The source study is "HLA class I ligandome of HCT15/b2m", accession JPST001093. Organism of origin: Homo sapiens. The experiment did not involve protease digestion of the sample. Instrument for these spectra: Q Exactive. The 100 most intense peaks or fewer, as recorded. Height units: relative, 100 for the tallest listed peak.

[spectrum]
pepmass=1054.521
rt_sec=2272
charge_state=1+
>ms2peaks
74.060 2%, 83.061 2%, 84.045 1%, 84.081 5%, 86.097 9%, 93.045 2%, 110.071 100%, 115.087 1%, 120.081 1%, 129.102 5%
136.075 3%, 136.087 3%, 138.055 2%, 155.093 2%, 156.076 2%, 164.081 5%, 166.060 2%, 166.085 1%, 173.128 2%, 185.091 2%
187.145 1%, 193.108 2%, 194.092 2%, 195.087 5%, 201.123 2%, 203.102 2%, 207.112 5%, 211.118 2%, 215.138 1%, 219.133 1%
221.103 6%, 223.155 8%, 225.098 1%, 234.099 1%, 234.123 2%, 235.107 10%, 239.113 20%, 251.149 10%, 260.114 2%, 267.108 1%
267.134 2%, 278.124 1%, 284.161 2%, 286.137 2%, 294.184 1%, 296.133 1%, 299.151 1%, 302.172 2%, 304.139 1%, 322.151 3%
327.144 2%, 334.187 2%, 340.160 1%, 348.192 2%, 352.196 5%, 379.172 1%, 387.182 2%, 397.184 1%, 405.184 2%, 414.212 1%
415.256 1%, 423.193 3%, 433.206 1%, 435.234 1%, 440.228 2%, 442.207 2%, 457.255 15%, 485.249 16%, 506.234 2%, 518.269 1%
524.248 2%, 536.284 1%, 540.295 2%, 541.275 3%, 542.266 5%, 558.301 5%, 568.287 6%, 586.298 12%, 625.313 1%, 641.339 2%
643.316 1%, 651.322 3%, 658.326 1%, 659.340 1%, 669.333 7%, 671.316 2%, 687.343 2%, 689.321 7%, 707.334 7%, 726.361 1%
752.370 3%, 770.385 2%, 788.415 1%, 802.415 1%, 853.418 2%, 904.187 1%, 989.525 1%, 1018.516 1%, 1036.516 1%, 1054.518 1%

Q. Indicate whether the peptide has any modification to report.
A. None.

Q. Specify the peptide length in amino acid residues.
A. A total of 9 residues.

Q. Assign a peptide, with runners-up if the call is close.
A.
1. AYLHTTTTF (confidence 99%)

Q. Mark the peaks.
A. imm(H) 110.071; internal HT 239.113; b4 485.249; a4 457.255; b5 586.298; internal LH 251.149; b2 235.107; imm(L/I) 86.097; internal LH-28 223.155; y6 707.334; b6-18 669.333; y6-18 689.321; internal HT-18 221.103; b5-18 568.287; a2 207.112; internal LHT 352.196; a5 558.301; internal HTT-18 322.151; imm(Y) 136.075; internal HT-28 211.118; internal TT-18 185.091; b7-18 770.385; b3 348.192; internal LHT-18 334.187; y2 267.134; b6 687.343; internal TT 203.102; imm(T) 74.060; internal HTT 340.160; y7-18 802.415; internal YLH 414.212; prec 1054.518; prec-18 1036.516; imm(F) 120.081; y1 166.085

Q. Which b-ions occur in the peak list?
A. b2, b3, b4, b5 and b6.